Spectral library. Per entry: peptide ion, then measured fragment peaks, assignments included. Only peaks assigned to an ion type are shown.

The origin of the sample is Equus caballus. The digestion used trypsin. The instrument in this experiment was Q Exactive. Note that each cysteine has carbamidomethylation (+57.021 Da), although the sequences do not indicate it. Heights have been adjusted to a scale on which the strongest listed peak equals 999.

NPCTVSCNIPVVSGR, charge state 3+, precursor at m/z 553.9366
133.043,108 C(cam) immonium / 158.093,62 y1-17 / 169.134,228 internal PV-28 / 175.119,149 y1 / 197.129,196 internal PV /
215.114,42 y2-17 / 232.141,32 y2 / 248.070,39 internal SC / 258.091,39 internal PC / 275.081,41 internal CN /
296.197,70 internal PVV / 302.146,55 y3-17 / 319.172,62 y3 / 341.127,41 internal PCT-18 / 359.139,28 internal PCT /
362.113,29 internal SCN / 372.133,32 b3 / 401.214,36 y4-17 / 418.241,220 y4 / 455.171,57 b4-18 /
473.181,62 b4 / 517.310,119 y5 / 572.251,72 b5 / 597.332,39 y6-17 / 614.363,999 y6 /
641.272,56 b6-18 / 659.282,51 b6 / 819.314,31 b7
Confidence in the match: 0.99